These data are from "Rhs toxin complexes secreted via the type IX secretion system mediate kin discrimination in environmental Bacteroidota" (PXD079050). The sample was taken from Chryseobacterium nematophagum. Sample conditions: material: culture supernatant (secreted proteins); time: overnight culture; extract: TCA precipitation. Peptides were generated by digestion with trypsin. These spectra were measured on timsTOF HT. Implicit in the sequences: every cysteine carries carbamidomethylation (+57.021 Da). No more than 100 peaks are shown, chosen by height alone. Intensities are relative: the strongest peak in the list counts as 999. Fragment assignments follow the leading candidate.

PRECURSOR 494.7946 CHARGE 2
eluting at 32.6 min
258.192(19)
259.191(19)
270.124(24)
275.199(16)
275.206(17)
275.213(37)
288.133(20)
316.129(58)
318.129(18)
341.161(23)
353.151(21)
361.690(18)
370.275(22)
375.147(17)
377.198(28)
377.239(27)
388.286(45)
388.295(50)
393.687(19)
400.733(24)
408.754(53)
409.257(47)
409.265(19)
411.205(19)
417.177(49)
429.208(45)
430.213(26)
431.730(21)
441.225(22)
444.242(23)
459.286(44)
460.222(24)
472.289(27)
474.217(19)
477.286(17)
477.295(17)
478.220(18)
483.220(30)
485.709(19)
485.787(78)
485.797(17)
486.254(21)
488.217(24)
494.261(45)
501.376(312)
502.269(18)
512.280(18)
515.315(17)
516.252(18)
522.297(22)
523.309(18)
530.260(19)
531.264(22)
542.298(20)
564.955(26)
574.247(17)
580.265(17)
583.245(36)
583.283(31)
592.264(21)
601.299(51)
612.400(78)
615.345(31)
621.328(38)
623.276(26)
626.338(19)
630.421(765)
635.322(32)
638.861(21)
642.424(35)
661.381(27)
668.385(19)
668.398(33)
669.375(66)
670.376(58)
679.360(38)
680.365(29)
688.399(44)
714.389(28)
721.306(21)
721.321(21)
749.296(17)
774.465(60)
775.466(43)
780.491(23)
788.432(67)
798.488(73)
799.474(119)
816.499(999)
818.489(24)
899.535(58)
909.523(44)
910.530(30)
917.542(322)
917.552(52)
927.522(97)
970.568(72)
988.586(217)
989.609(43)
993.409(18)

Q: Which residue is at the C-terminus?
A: Lysine, symbol K.

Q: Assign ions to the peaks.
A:
| m/z | ion |
|---|---|
| 275.206 | y(2) +KK |
| 388.295 | y(3) +L |
| 501.376 | y(4) +L |
| 630.421 | y(5) +E |
| 816.499 | y(6) +W |
| 408.754 | y(6)^2+ |
| 917.542 | y(7) +T |
| 459.286 | y(7)^2+ |
| 488.217 | b(4) |
| 601.299 | b(5) +L |
| 714.389 | b(6) +L |
| 612.400 | y(5)-H2O |
| 798.488 | y(6)-H2O |
| 799.474 | y(6)-NH3 |
| 899.535 | y(7)-H2O |
| 341.161 | b(3)-H2O |
| 583.283 | b(5)-H2O |
| 460.222 | a(4) |
| 485.787 | precursor-H2O^2+ |
| 988.586 | precursor |
| 270.124 | int TW-H2O |
| 288.133 | int TW |
| 316.129 | int WE |
| 417.177 | int TWE |
| 530.260 | int TWEL |
| 542.298 | int WELL |
| 409.257 | y(6)^2+ M+1 |

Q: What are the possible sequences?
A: ATWELLKK (secure)

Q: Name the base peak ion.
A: The m/z 816.499 peak is y(6), meaning the last 6 residues (WELLKK), charge 1+.

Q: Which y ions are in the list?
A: y2, y3, y4, y5, y6 and y7.

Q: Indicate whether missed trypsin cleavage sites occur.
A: 1 missed, following K7.

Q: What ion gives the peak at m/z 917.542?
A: m/z 917.542 is assigned as y(7), that is, the last 7 residues (TWELLKK), charge 1+.